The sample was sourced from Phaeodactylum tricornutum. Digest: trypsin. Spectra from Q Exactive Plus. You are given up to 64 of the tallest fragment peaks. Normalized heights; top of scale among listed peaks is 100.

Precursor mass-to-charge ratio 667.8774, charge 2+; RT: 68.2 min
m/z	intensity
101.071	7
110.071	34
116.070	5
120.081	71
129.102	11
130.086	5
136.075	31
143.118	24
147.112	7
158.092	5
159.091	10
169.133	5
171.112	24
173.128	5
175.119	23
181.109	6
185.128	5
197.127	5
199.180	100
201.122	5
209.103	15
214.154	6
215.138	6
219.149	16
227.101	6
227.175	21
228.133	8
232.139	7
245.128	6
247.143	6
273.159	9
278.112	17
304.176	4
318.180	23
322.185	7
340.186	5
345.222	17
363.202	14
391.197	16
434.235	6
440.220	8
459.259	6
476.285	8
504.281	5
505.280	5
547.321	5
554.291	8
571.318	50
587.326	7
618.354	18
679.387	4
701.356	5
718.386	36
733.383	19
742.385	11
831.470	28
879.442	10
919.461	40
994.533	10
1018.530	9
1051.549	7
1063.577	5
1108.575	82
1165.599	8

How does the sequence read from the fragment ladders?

With m/z 667.8774 and charge 2+, the precursor has a neutral mass of 1333.740 Da.

y ions in order from the C-terminus, measured from water plus a proton (19.018):
y1 175.119: +156.101 = R
y2 232.139: +57.020 = G
y3 345.222: +113.083 = L/I
y5 571.318: +226.096 = possibly E + P
y6 718.386: +147.068 = F
y7 831.470: +113.084 = L/I
y8 994.533: +163.063 = Y
y9 1051.549: +57.016 = G
y10 1108.575: +57.026 = G
Last y ion to whole peptide (MH+): 226.17 = maybe L/I + L/I

Here is the b series, read from the N-terminus and starting from a proton (1.007):
b2 227.175: +226.168 = maybe L/I + L/I
b ion 504.281: +277.106 = possibly N + Y

So far the sequence reads <gap 226.168>GGYLF<gap 226.096>LGR, with masses in place of the unread parts. L is written for L/I.

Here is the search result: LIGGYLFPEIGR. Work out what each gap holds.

226.168 = LI (calculated 226.168)
226.096 = PE (calculated 226.095)
The whole peptide comes to 1333.739 Da, against 1333.740 measured.

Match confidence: high, 99%
Identified fragments: 175.119 = y1 | 232.139 = y2 | 345.222 = y3 | 571.318 = y5 | 718.386 = y6 | 831.470 = y7 | 994.533 = y8 | 1051.549 = y9 | 1108.575 = y10 | 227.175 = b2 | 504.281 = b5 | 158.092 = y1-NH3 | 554.291 = y5-NH3 | 701.356 = y6-NH3 | 199.180 = a2 | 476.285 = a5 | 143.118 = internal IG-CO | 171.112 = internal IG | 227.101 = internal PE | 228.133 = internal IGG | 245.128 = internal FP | 278.112 = internal GGY | 340.186 = internal PEI | 391.197 = internal IGGY | 120.081 = imm. F | 136.075 = imm. Y